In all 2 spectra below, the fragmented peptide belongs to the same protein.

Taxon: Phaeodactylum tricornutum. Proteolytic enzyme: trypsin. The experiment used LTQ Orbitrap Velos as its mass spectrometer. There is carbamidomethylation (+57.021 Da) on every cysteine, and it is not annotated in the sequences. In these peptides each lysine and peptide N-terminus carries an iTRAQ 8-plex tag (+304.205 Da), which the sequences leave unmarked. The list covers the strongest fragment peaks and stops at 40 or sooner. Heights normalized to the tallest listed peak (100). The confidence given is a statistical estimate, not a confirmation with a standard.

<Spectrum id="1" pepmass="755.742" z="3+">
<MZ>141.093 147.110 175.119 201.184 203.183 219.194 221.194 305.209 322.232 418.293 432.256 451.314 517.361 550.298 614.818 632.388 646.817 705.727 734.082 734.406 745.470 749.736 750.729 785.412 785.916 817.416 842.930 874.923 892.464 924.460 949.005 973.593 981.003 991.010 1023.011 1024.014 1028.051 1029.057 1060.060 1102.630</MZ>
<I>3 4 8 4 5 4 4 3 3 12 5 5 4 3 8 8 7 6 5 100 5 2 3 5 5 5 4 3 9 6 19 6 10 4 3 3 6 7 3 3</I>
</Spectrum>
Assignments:
ion	m/z
y1	175.119
y4	432.256
y11++	646.817
y14++	817.416
y15++	874.923
y16++	924.460
b1	418.293
b2	517.361
b3	632.388
b4	745.470
b6	973.593
b7	1102.630
y11-CH4SO++	614.818
y14-CH4SO++	785.412
y15-CH4SO++	842.930
y16-CH4SO++	892.464
b15-NH3++	981.003
p-CH4SO+++	734.406
p-H2O+++	749.736
y14-CH4SO++ isotope	785.916
Rank 1: LVDLLDEAVERM[Oxidation]EGSLR
P(correct): 99%

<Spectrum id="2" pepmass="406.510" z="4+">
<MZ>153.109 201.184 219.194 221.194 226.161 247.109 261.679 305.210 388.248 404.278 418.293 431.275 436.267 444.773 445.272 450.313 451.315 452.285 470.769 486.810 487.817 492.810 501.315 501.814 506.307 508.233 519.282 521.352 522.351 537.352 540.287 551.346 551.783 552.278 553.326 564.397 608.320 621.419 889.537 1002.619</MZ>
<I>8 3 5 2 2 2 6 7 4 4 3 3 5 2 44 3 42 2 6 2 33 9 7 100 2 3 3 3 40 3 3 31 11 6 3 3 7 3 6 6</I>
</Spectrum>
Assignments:
ion	m/z
y1	451.315
y1++	226.161
y2	522.351
y2++	261.679
y3	621.419
b1	404.278
b5	889.537
b5++	445.272
b6	1002.619
b6++	501.814
b7++	551.346
b5-H2O++	436.267
b6-H2O++	492.810
tag ion	305.210
Rank 1: VRLESIVAK
P(correct): 90%

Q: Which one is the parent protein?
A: arginine--tRNA ligase (PHATRDRAFT_bd552, B7S469).

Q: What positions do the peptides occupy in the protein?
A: LVDLLDEAVERMEGSLR (370-386), VRLESIVAK (449-457).

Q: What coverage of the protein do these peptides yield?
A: That is 26 of 564 residues, so 5%.